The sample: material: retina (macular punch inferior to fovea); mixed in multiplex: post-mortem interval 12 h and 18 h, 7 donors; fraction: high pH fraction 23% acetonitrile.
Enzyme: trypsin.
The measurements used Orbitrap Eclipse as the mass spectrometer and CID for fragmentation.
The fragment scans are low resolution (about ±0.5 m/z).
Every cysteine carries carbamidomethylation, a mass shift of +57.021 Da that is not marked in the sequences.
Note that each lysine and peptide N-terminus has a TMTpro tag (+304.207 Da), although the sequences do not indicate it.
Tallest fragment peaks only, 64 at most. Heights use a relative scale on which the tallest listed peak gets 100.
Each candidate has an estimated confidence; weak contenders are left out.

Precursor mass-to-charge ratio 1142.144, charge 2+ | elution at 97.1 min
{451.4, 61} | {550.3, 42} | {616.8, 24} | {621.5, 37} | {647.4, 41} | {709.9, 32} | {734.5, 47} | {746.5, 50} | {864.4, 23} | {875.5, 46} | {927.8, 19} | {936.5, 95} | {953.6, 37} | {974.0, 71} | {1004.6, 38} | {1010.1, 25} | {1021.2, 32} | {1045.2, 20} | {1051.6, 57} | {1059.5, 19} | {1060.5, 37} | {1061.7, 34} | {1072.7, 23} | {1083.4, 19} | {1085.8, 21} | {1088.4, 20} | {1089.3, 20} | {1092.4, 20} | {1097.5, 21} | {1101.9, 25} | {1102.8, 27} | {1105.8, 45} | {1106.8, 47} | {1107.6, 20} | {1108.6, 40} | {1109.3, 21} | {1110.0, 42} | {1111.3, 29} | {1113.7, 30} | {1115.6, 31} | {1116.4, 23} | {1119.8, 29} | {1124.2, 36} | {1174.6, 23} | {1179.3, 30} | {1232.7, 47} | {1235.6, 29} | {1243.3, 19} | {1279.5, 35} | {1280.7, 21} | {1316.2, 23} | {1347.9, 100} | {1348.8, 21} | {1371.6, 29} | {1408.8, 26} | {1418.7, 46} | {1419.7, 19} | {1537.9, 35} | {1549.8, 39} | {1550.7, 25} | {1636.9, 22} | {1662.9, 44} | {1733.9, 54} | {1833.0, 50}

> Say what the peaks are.
451.4: y_1 +K
550.3: y_2 +V
621.5: y_3 +A
734.5: y_4 +L
936.5: y_6 +AM
1051.6: y_7 +D
1408.8: y_10 +EEV
1537.9: y_11 +E
1636.9: y_12 +V
647.4: b_3 +TLQ
746.5: b_4 +V
875.5: b_5 +E
1004.6: b_6 +E
1232.7: b_8 +EV
1418.7: b_10 +DA
1549.8: b_11 +M
1662.9: b_12 +L
1733.9: b_13 +A
1833.0: b_14 +V
1115.6: b_7-H2O
1116.4: b_7-H2O isotope
1419.7: b_10 isotope
1550.7: b_11 isotope

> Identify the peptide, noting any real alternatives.
TLQVEEEVDAMLAVK
Assignment confidence: 0.99

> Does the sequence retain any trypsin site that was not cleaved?
No.

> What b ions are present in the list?
b3, b4, b5, b6, b8, b10, b11, b12, b13 and b14.